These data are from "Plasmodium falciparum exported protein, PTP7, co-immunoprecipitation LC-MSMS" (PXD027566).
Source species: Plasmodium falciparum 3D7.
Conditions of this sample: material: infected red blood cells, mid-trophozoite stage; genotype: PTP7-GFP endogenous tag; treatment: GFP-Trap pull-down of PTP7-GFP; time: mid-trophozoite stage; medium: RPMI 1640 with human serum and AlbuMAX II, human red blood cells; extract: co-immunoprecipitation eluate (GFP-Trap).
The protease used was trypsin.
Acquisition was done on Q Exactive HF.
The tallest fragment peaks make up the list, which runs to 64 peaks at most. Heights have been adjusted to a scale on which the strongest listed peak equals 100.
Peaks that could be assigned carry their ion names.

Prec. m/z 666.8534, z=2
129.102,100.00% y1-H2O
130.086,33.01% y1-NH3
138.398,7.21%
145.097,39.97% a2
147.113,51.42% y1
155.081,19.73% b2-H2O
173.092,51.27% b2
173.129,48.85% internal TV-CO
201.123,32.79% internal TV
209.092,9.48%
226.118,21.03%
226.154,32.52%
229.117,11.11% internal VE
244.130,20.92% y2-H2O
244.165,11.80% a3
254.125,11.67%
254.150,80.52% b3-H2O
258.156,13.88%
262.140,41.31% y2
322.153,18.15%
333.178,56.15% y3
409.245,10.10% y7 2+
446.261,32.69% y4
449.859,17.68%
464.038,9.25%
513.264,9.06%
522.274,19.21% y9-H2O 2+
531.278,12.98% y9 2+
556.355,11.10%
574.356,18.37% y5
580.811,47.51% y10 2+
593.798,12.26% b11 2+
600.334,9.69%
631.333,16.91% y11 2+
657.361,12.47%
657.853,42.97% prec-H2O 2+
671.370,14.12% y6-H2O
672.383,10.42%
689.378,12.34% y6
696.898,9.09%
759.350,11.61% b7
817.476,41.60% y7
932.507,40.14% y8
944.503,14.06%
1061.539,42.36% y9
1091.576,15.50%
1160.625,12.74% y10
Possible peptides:
#1 ATVEDKDKLADK 99%
Mods: none; Elemental formula: C56H97N15O22; Theoretical neutral mass: 1331.6933 Da; Error: -0.8 ppm; Explained intensity: 81%; Bond coverage: 11 of 11; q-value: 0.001; Precursor neutral mass: 1331.692 Da; Residues whose order the peaks leave open: none